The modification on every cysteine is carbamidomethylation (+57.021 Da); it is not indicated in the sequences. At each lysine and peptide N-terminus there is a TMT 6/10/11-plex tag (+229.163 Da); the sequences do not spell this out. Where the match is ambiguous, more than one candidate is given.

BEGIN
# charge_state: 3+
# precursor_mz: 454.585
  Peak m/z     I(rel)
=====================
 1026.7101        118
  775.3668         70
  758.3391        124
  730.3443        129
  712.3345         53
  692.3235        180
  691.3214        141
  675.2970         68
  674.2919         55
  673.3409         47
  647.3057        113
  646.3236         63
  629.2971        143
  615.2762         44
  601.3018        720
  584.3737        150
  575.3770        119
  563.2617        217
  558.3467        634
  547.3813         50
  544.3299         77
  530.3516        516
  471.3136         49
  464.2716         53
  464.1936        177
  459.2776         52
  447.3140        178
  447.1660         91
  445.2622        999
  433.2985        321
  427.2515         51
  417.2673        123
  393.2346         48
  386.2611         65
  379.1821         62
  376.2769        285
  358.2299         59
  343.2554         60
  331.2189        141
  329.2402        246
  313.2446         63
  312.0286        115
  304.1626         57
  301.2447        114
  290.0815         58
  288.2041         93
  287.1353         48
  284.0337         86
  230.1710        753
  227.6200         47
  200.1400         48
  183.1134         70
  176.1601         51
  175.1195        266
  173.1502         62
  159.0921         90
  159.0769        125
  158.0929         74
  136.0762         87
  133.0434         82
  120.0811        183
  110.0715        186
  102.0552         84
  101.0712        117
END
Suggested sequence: TNLLQVCER
How sure: near certain, 99%
Monoisotopic mass: 1360.7336 Da | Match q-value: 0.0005 | Observed mass: 1360.733 Da | Stretches of unproven order: none
Peak assignments:
  101.0712 Q immonium
  102.0552 E immonium
  133.0434 C(cam) immonium
  158.0929 y1-NH3
  175.1195 y1
  230.1710 whole tag
  287.1353 y2-NH3
  304.1626 y2
  331.2189 b1
  417.2673 a2
  427.2515 b2-H2O
  445.2622 b2
  447.1660 y3-NH3
  464.1936 y3
  530.3516 a3
  558.3467 b3
  563.2617 y4
  674.2919 y5-NH3
  691.3214 y5

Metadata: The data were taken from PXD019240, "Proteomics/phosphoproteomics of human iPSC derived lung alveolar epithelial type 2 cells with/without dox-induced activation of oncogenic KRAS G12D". The biological material was derived from Homo sapiens. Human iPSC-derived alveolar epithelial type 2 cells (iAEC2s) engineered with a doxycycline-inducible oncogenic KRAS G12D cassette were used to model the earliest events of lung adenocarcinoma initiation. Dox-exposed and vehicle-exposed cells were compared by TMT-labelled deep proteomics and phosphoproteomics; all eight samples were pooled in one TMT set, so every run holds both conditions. Conditions of this sample: strain: iPSC line with NKX2-1 GFP and SFTPC tdTomato reporters; material: iPSC-derived alveolar epithelial type 2 cells; genotype: doxycycline-inducible KRAS G12D in AAVS1; extract: whole proteome; tmt mix: doxycycline vs vehicle. Digestion was done with trypsin. The measurements were made on Q Exactive HF-X. Multiply charged fragments may be listed at their singly charged m/z, since the data were charge-deconvoluted.